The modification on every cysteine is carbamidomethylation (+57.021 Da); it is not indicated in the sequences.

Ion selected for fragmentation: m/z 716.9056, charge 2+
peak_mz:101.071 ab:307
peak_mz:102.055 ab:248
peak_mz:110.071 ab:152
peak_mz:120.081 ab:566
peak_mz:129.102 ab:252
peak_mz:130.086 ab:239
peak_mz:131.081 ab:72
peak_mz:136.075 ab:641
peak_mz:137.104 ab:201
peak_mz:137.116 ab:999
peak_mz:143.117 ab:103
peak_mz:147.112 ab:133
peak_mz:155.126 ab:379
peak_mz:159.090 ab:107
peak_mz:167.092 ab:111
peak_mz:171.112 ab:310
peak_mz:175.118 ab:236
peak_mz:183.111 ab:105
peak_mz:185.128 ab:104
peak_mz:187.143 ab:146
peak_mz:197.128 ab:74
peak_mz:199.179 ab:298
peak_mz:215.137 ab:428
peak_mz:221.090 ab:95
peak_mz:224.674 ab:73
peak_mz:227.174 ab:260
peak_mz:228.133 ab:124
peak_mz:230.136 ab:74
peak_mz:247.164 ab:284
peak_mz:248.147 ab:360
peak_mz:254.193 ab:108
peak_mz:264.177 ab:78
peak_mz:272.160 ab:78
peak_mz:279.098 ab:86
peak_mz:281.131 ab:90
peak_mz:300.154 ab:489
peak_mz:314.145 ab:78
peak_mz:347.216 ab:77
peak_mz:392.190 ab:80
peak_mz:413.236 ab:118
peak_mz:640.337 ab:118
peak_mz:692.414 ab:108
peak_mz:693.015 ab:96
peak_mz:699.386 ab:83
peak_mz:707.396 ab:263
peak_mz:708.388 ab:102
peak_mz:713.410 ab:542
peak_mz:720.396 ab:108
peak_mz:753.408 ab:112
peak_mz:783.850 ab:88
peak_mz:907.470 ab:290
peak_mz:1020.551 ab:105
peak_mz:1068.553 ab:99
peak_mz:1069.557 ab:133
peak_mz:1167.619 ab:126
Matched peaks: y1+ 155.13 | y2+ 254.19 | y6+ 713.41 | y8+ 907.47 | y9+ 1020.55 | b2+ 171.11 | b3+ 300.15 | b4+ 413.24 | b7+ 720.40 | y1-H2O+ 137.12 | a2+ 143.12 | a3+ 272.16 | parent-NH3++ 708.39 | Imm-Q 101.07 | Imm-E 102.06 | Imm-H 110.07 | Imm-F 120.08
Shortlist:
1. LGELLGHPSFQVK[+8.0142], 99%
Mass error: +0.1 ppm
Protein's organism: Homo sapiens

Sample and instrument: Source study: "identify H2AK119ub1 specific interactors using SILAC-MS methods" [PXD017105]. Sample source (organism): Homo sapiens. Conditions of this sample: strain: HEK293T; material: nuclear extract pull-down; extract: mononucleosome pull-down, in-gel digest; bait: H2AK119ub1 mononucleosome and unmodified H2A mononucleosome mixed. Proteolytic enzyme: trypsin. MS/MS on Q Exactive, fragmentation by HCD.